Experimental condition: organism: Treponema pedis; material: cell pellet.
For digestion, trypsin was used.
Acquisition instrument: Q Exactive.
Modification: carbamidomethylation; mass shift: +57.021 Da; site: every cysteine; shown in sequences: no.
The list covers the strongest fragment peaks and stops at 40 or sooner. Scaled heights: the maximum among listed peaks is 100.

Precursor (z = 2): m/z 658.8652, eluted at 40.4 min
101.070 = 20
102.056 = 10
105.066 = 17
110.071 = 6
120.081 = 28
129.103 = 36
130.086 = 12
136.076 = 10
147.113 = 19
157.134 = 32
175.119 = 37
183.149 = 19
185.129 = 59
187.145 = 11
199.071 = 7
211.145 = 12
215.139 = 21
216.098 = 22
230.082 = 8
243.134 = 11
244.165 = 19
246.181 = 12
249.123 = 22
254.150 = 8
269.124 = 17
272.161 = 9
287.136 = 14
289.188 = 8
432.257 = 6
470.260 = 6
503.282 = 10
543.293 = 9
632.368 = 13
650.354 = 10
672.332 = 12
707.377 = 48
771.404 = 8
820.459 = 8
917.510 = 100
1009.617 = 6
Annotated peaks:
imm. Q 101.07
imm. E 102.06
imm. F 120.08
y1-H2O 129.10
y1-NH3 130.09
y1 147.11
a2 157.13
int PI-CO 183.15
b2 185.13
int PI 211.15
int SQ 216.10
a3 244.17
y2 246.18
b3-H2O 254.15
int ASQ-H2O 269.12
b3 272.16
int ASQ 287.14
y5 503.28
int PIGFGA 543.29
y6 650.35
y7 707.38
y8 820.46
y9 917.51
Call: IASQPIGFGAEVK
Reliability: high
Other candidates: -
Chemical formula: C60H97N15O18 | Monoisotopic mass: 1315.7136 Da | Precursor error: +1.7 ppm | Bond coverage: 9 of 12 | Neutral mass: 1315.716 Da | Order not shown by the fragments: I1-A2, G9-E11